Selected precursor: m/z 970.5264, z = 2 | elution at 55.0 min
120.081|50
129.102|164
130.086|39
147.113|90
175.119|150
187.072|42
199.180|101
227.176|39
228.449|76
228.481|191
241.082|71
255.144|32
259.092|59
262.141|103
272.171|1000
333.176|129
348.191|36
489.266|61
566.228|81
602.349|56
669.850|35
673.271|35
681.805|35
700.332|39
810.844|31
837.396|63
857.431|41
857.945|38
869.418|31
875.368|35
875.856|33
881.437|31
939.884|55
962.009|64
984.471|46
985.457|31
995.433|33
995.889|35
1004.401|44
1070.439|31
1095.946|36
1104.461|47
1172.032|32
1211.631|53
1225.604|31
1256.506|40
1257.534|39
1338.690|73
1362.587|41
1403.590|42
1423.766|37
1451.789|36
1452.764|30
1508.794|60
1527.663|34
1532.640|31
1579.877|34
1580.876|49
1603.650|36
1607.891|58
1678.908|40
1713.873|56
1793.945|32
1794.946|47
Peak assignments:
147.113,y1+ +K
262.141,y2+ +D
333.176,y3+ +A
489.266,y5+ +GV
602.349,y6+ +L
1713.873,y15+
857.431,y15++
227.176,b2+ +LI
1338.690,b11+
669.850,b11++
1451.789,b12+ +L
1508.794,b13+ +G
1607.891,b14+ +V
1678.908,b15+ +A
1793.945,b16+ +D
129.102,y1-H2O+
130.086,y1-NH3+
1452.764,y13-H2O+
199.180,a2+
1579.877,a14+
962.009,precursor-NH3++
1580.876,a14+ isotope
1794.946,b16+ isotope
Top candidate: LINELNEREVQLGVADK
Match confidence: probable, 90%
Not ruled out: none found
Chemical formula: C83H142N24O29 | Mass error: +0.4 ppm | Intensity explained: 33% | Backbone bonds with an ion: 7 of 16 | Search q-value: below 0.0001 | Source protein: RNA-binding motif protein, X-linked 2 (RBMX2, Q9Y388) | Position in protein: 9-25 | Protein's organism: Homo sapiens | Neutral mass: 1939.038 Da | Stretches of unproven order: N3-Q11

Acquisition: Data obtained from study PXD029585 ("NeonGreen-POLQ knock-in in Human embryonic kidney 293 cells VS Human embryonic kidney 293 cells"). Sample source (organism): Homo sapiens. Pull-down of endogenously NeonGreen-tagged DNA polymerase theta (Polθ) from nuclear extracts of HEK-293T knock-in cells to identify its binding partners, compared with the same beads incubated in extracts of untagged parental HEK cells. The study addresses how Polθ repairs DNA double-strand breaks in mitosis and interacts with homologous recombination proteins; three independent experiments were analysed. Sample conditions: strain: HEK-293T; material: nuclear extract; extract: mNeonGreen-Trap immunoprecipitation. Enzyme used for proteolysis: trypsin. Acquired on Orbitrap Exploris 480 with HCD.